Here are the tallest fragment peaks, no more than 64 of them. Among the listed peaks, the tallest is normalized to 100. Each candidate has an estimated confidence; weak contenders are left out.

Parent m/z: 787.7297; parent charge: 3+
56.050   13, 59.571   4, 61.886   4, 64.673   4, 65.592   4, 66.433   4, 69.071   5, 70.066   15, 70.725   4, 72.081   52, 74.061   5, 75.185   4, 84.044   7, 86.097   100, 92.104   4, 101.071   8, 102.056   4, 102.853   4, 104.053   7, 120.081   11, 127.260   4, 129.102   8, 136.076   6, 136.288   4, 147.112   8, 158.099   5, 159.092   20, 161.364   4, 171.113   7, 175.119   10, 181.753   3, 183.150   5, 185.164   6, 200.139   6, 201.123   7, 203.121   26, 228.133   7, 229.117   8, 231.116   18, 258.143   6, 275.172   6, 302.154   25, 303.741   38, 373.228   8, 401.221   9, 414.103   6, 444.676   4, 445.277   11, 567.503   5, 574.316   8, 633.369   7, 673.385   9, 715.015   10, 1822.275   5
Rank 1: MVAVLDDNQDM[Oxidation]IVEVVEGLQK
Estimated confidence: very likely
Chemical formula: C100H169N25O36S2; Monoisotopic mass: 2360.1603 Da; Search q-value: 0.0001; Stretches of unproven order: M1-V2, L5-V15, G18-L19
Fragment matches: 72.081: immonium V; 74.061: y1++; 84.044: immonium E-H2O; 86.097: immonium L/I; 101.071: immonium Q; 102.056: immonium E; 104.053: immonium M; 129.102: y1-H2O; 147.112: y1; 171.113: internal VA; 201.123: internal LD-CO; 203.121: a2; 229.117: internal LD; 231.116: b2; 258.143: y2-NH3; 275.172: y2; 302.154: b3; 373.228: a4; 401.221: b4; 445.277: y4; 574.316: y5; 673.385: y6

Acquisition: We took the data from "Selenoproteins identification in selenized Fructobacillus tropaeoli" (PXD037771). The sample analysed here came from Fructobacillus tropaeoli. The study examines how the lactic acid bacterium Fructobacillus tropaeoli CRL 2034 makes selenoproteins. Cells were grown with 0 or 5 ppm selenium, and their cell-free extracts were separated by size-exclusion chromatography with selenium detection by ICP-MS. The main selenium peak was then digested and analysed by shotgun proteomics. Sample details: strain: CRL 2034; material: cell-free extract; medium: MRSf; time: 24 h growth; extract: size-exclusion chromatography selenium peak fraction, trypsin digest. The protease here was trypsin. Mass spectrometer Q Exactive HF, fragmentation HCD.